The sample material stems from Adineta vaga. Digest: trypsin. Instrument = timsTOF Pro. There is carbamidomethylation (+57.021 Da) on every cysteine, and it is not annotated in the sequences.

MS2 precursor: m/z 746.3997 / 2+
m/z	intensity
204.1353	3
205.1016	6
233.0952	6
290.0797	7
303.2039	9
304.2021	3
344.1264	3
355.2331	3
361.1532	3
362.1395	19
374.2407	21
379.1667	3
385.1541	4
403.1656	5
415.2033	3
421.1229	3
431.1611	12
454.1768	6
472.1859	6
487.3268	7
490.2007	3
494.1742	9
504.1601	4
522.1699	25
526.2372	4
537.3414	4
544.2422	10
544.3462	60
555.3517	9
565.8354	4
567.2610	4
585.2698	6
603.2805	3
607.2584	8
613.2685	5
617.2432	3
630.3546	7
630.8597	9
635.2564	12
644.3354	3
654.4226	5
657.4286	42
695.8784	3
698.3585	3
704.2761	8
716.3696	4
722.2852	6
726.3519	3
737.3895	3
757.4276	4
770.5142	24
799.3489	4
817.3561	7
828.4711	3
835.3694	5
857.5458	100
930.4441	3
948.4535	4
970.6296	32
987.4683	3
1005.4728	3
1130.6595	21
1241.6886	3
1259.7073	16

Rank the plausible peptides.
1) TMECISLIGLAVGK - 0.99

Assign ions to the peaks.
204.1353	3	y2
205.1016	6	a2
233.0952	6	b2
290.0797	7	internal EC
303.2039	9	y3
304.2021	3	unknown
344.1264	3	b3-H2O
355.2331	3	internal IGLA
361.1532	3	internal CIS
362.1395	19	b3
374.2407	21	y4
379.1667	3	unknown
385.1541	4	internal ECI-H2O
403.1656	5	internal ECI
415.2033	3	unknown
421.1229	3	internal MEC
431.1611	12	unknown
454.1768	6	unknown
472.1859	6	unknown
487.3268	7	y5
490.2007	3	internal ECIS
494.1742	9	a4
504.1601	4	b4-H2O
522.1699	25	b4
526.2372	4	unknown
537.3414	4	unknown
544.2422	10	unknown
544.3462	60	y6
555.3517	9	unknown
565.8354	4	y11²⁺
567.2610	4	unknown
585.2698	6	unknown
603.2805	3	unknown
607.2584	8	a5
613.2685	5	unknown
617.2432	3	b5-H2O
630.3546	7	y12²⁺
630.8597	9	y12²⁺ isotope
635.2564	12	b5
644.3354	3	unknown
654.4226	5	unknown
657.4286	42	y7
695.8784	3	y13²⁺
698.3585	3	unknown
704.2761	8	b6-H2O
716.3696	4	unknown
722.2852	6	b6
726.3519	3	unknown
737.3895	3	precursor-H2O²⁺
757.4276	4	unknown
770.5142	24	y8
799.3489	4	unknown
817.3561	7	b7-H2O
828.4711	3	unknown
835.3694	5	b7
857.5458	100	y9
930.4441	3	b8-H2O
948.4535	4	b8
970.6296	32	y10
987.4683	3	b9-H2O
1005.4728	3	b9
1130.6595	21	y11
1241.6886	3	y12-H2O
1259.7073	16	y12

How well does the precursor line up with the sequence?
Using the theoretical m/z of 746.3991, one obtains an error of +0.8 ppm.

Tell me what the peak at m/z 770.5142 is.
The m/z 770.5142 peak is y8, meaning the last 8 residues (LIGLAVGK), charge 1+.

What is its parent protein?
IPO4/5-like TPR repeats domain-containing protein (XAT740_LOCUS31644, A0A815HM54, Adineta ricciae), residues 564 to 577 (shared; other genes: 12).